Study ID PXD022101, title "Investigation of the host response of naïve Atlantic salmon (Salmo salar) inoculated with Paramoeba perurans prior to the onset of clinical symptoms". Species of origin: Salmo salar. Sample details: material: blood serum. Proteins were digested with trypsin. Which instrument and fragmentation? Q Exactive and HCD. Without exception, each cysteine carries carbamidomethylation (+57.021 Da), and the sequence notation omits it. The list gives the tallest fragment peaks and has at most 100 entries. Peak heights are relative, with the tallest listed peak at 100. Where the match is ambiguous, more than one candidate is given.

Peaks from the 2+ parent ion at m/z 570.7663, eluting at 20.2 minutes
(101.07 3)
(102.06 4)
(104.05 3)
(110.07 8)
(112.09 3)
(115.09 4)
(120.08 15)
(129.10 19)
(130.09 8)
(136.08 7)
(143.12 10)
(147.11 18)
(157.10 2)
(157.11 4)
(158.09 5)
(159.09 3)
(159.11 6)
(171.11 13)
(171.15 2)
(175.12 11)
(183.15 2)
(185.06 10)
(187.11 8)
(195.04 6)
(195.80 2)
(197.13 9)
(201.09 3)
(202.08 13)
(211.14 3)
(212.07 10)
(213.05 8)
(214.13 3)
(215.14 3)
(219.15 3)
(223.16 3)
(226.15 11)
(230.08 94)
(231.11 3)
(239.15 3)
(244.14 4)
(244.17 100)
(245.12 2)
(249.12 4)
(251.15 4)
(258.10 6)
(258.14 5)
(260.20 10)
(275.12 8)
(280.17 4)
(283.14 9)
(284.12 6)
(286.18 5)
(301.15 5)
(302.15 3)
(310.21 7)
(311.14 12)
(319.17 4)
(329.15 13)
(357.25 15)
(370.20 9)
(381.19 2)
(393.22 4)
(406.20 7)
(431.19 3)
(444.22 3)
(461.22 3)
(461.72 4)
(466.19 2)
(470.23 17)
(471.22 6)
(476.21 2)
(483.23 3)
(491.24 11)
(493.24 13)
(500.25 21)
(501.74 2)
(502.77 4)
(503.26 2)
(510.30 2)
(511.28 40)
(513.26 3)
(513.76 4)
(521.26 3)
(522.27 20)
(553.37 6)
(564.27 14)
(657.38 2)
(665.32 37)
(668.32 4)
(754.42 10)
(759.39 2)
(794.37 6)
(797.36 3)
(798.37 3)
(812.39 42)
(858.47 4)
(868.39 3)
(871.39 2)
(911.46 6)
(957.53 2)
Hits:
  DNVFTASSGSR, 99%
PTMs: none | Formula: C46H73N15O19 | Calculated mass: 1139.5207 Da | Matched intensity: 37% | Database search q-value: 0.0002 | Measured neutral mass: 1139.518 Da
Peak annotations: y1 at 175.12, y3 at 319.17, y4 at 406.20, y5 at 493.24, y6 at 564.27, y7 at 665.32, y8 at 812.39, y9 at 911.46, y10²⁺ at 513.26, b2 at 230.08, b3 at 329.15, b4 at 476.21, y1-H2O at 157.11, y1-NH3 at 158.09, y2-H2O at 244.14, y2-NH3 at 245.12, y3-NH3 at 302.15, y8-H2O at 794.37, b2-H2O at 212.07, b2-NH3 at 213.05, b3-H2O at 311.14, a2 at 202.08, a3 at 301.15, Imm-R-NH3 at 112.09, Imm-F at 120.08